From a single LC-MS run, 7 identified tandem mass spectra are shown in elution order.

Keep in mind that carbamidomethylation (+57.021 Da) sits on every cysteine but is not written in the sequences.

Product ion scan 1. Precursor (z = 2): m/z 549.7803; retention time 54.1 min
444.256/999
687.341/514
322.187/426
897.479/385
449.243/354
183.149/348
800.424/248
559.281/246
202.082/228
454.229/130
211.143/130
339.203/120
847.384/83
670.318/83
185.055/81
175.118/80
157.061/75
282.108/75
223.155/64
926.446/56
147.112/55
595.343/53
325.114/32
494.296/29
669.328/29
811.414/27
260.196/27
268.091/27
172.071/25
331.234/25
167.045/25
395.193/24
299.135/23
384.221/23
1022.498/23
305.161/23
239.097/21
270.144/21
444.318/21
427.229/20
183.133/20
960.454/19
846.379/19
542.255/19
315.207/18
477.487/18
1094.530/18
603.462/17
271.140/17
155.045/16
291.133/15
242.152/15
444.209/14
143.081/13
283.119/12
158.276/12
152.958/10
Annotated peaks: {"y4": 444.256, "y6": 687.341, "y8": 897.479, "y8²⁺": 449.243, "int. PL-CO": 183.149, "y7": 800.424, "y5": 559.281, "b2": 202.082, "int. PLQD": 454.229, "int. PL": 211.143, "int. PLQ": 339.203, "y6-NH3": 670.318, "b2-NH3": 185.055, "y1": 175.118, "b3-NH3": 282.108, "y6-H2O": 669.328, "b4-NH3": 395.193, "b3": 299.135, "int. PAT": 270.144, "y4-NH3": 427.229, "y5-NH3": 542.255, "a3": 271.140, "int. LQ": 242.152}
Putative peptide: SNPLQDPATR [0.99]
Calculated monoisotopic mass: 1097.5465 Da
Bond coverage: 6 of 9
Species: Bdellovibrio bacteriovorus
Looks chimeric with: GNDTDTYALK (2+, m/z 549.26): y1 147.112, b2 172.071, y2 260.196, y3 331.234, y4 494.296, y5 595.343, y7 811.414, y8 926.446

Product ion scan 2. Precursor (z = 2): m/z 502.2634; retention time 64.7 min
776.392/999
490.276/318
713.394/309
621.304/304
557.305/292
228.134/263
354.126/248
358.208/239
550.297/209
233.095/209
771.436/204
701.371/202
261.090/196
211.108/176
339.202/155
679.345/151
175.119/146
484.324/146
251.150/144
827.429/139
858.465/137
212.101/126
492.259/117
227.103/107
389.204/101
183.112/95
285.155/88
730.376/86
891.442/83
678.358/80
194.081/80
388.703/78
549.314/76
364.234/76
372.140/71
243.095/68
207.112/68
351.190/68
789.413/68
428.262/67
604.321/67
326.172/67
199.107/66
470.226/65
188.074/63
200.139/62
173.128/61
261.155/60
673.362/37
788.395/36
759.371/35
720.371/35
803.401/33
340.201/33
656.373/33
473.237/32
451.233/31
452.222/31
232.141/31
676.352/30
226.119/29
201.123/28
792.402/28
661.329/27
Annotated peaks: {"y6": 776.392, "b2": 228.134, "y4": 550.297, "b2-NH3": 211.108, "y5": 679.345, "y1": 175.119, "y6²⁺": 388.703, "int. PEV": 326.172, "a2": 200.139, "y6-NH3": 759.371, "int. PEVF": 473.237, "y3": 451.233, "y5-H2O": 661.329}
Putative peptide: VQPEVFER [0.98]
Calculated monoisotopic mass: 1002.5134 Da
Bond coverage: 5 of 7
Species: Bdellovibrio bacteriovorus

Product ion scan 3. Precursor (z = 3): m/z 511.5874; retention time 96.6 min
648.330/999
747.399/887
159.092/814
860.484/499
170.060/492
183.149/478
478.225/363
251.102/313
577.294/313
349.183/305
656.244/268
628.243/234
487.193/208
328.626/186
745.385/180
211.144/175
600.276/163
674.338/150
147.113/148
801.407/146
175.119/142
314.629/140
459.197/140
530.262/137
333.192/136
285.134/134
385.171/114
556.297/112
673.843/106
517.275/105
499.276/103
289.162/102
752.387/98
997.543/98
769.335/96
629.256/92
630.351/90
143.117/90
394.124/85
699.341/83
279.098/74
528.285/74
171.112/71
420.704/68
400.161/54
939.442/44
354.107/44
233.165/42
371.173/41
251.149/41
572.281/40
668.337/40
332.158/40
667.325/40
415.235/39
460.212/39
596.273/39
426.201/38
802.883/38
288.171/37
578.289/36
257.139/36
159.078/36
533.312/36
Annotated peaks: {"y6": 648.330, "y7": 747.399, "immonium W": 159.092, "y8": 860.484, "y4": 478.225, "y5": 577.294, "y3": 349.183, "int. SDFH": 487.193, "y1": 175.119, "int. FH": 285.134, "y12²⁺": 673.843, "y9²⁺": 499.276, "y9": 997.543, "int. VA-CO": 143.117, "int. VA": 171.112, "int. DFH": 400.161, "int. HL": 251.149, "y3-NH3": 332.158, "y4-H2O": 460.212, "int. FH-CO": 257.139}
Putative peptide: WSDFHLVAVESSR [0.99]
Calculated monoisotopic mass: 1531.7419 Da
Bond coverage: 9 of 12
Species: Bdellovibrio bacteriovorus

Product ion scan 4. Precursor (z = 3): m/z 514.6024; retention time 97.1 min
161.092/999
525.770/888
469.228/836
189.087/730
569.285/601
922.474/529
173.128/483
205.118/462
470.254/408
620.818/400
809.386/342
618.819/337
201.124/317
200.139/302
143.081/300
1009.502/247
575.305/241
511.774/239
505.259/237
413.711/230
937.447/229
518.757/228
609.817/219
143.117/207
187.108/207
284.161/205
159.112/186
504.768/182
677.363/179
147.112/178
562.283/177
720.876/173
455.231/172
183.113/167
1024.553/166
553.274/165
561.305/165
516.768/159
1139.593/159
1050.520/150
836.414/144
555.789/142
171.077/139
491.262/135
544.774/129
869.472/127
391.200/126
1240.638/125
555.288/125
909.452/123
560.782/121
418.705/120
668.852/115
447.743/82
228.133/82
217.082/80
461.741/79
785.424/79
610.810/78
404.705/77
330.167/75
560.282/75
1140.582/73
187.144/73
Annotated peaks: {"a2": 161.092, "b2": 189.087, "y2": 205.118, "y11²⁺": 620.818, "y2-H2O": 187.108, "b3-H2O": 284.161, "y12²⁺": 677.363, "y13²⁺": 720.876, "y9": 1024.553, "y10": 1139.593, "b10²⁺": 555.789, "b2-H2O": 171.077, "y11": 1240.638, "y12-NH3²⁺": 668.852, "b11-H2O²⁺": 610.810, "int. LTD": 330.167}
Putative peptide: TSLTDALRDHQVSV [0.99]
Calculated monoisotopic mass: 1540.7845 Da
Bond coverage: 7 of 13
Species: Bdellovibrio bacteriovorus

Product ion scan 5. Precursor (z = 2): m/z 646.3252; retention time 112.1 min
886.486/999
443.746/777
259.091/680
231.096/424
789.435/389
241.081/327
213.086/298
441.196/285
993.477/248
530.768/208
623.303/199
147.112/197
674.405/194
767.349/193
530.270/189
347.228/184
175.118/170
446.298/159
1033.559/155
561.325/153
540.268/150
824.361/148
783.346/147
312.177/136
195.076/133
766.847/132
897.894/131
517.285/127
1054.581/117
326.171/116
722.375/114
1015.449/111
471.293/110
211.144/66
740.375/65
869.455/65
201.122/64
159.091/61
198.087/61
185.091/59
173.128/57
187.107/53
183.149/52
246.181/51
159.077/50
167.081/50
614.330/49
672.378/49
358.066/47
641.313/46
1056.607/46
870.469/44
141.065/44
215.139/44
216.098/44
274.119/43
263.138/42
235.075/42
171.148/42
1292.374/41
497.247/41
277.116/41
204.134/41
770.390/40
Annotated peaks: {"y8": 886.486, "y8²⁺": 443.746, "b2": 259.091, "a2": 231.096, "y7": 789.435, "b2-H2O": 241.081, "int. PD": 213.086, "int. PDLD": 441.196, "y1": 147.112, "y6": 674.405, "y3": 347.228, "y4": 446.298, "y9": 1033.559, "y5": 561.325, "int. PDLDV": 540.268, "y9²⁺": 517.285, "int. PDL": 326.171, "y8-NH3": 869.455, "int. VT": 201.122, "int. PD-CO": 185.091, "int. VT-CO": 173.128, "y2": 246.181, "int. PDLDVT": 641.313, "int. EF": 277.116}
Putative peptide: EEFPDLDVTVK [0.99]
Calculated monoisotopic mass: 1290.6343 Da
Bond coverage: 9 of 10

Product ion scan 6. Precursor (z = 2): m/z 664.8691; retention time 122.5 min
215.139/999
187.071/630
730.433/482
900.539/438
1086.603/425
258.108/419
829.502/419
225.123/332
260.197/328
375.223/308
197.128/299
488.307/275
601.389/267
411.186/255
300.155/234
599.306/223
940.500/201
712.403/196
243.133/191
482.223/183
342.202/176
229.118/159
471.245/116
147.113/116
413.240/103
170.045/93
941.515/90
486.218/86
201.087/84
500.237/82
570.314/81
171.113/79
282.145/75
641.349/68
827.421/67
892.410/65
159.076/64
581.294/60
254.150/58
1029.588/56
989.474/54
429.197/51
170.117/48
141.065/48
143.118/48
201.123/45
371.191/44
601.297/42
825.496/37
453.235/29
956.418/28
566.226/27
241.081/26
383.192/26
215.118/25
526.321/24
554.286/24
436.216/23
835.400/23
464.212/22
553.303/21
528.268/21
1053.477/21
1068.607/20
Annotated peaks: {"a2": 215.139, "int. GE": 187.071, "y6": 730.433, "y8": 900.539, "y10": 1086.603, "int. GEA": 258.108, "y7": 829.502, "b2-H2O": 225.123, "y2": 260.197, "y3": 375.223, "y4": 488.307, "y5": 601.389, "b4-H2O": 411.186, "b3": 300.155, "b6": 599.306, "b2": 243.133, "b5-H2O": 482.223, "int. VEI": 342.202, "int. VE": 229.118, "int. EIID": 471.245, "y1": 147.113, "int. AVEI": 413.240, "int. EA": 201.087, "b5": 500.237, "int. LG": 171.113, "b3-H2O": 282.145, "int. GE-CO": 159.076, "b6-H2O": 581.294, "y9": 1029.588, "b4": 429.197, "int. LG-CO": 143.118, "int. VE-CO": 201.123, "int. LGEA": 371.191}
Putative peptide: ELGEAVEIIDLK [0.99]
Calculated monoisotopic mass: 1327.7235 Da
Bond coverage: 10 of 11
Species: Bdellovibrio bacteriovorus

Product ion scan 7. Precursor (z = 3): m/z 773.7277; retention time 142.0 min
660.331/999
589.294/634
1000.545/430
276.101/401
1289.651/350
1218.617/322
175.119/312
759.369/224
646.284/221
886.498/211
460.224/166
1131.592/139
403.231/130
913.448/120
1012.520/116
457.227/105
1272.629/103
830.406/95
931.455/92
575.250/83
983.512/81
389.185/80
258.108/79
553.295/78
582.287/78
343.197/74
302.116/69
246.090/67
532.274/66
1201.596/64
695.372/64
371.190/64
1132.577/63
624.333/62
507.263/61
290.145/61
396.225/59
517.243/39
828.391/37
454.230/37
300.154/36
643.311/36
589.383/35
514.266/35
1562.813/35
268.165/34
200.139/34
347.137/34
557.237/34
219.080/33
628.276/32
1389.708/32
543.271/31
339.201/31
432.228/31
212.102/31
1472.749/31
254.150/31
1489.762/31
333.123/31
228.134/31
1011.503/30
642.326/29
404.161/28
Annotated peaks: {"y6": 660.331, "y5": 589.294, "y9": 1000.545, "b3": 276.101, "y12": 1289.651, "y11": 1218.617, "y1": 175.119, "b8": 759.369, "b7": 646.284, "y8": 886.498, "b5": 460.224, "y10": 1131.592, "y3": 403.231, "b10-H2O": 913.448, "b11-H2O": 1012.520, "y12-NH3": 1272.629, "b9": 830.406, "b10": 931.455, "b6": 575.250, "y9-NH3": 983.512, "b4": 389.185, "int. ADA": 258.108, "b7-CH4SO": 582.287, "int. ATVA": 343.197, "int. MN": 246.090, "y4": 532.274, "y11-NH3": 1201.596, "b8-CH4SO": 695.372, "int. LADA": 371.190, "y2": 290.145, "b5-CH4SO": 396.225, "int. LAD": 300.154, "y6-NH3": 643.311, "y4-H2O": 514.266, "int. NL-CO": 200.139, "b6-H2O": 557.237, "int. AM[+15.9949]": 219.080, "b7-H2O": 628.276, "a5": 432.228, "b3-CH4SO": 212.102, "y14-NH3": 1472.749, "y14": 1489.762, "int. SMN": 333.123, "int. NL": 228.134, "y6-H2O": 642.326, "int. ASMN": 404.161}
Putative peptide: GAM[+15.9949]LADAIATVASMNLIAGELDR [0.99]
Calculated monoisotopic mass: 2318.1610 Da
Bond coverage: 19 of 22
Species: Bdellovibrio bacteriovorus

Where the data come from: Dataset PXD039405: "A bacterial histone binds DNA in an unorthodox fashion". Conditions of this sample: organism: Bdellovibrio bacteriovorus; material: cells; extract: whole cell extract; method: Q Exactive, HCD, 120 min gradient. The protein sample was treated with trypsin for digestion. Peptide fragmentation: HCD.